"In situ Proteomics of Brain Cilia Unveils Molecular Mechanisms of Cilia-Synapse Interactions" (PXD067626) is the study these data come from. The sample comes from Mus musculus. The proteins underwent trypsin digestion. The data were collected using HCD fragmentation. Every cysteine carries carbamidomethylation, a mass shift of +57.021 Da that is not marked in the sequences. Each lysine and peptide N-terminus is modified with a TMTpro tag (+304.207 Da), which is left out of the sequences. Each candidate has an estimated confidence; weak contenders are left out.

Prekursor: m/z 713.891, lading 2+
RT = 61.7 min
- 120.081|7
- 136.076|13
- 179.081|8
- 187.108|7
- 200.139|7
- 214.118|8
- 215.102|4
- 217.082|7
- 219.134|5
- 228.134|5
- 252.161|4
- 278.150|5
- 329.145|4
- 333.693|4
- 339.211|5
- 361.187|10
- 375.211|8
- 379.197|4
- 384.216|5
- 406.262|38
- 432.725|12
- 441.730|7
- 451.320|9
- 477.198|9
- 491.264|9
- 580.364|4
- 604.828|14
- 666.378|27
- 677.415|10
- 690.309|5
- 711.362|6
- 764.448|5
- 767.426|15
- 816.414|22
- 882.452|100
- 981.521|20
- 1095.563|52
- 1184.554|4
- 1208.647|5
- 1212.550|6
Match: TPYTDVNIVT
Estimated confidence: 0.99
Formula: C58[13C]7H104N12[15N]2O21 | Calculated monoisotopic mass: 1425.7676 Da | Intensity explained: 66% | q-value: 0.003 | Protein's organism: Mus musculus | Observed mass: 1425.767 Da | Peptide ends: one end was not made by the enzyme
Peaks accounted for: 219.134 (y2 +VT), 406.262 (b1 +T), 666.378 (b3 +PY), 767.426 (b4 +T), 882.452 (b5 +D), 981.521 (b6 +V), 1095.563 (b7 +N), 1208.647 (b8 +I), 187.108 (int(DV-CO)), 200.139 (int(NI-CO)), 214.118 (int(VN)), 215.102 (int(DV)), 217.082 (int(TD)), 228.134 (int(NI)), 329.145 (int(DVN)), 477.198 (int(PYTD)), 690.309 (int(PYTDVN)), 136.076 (immonium Y)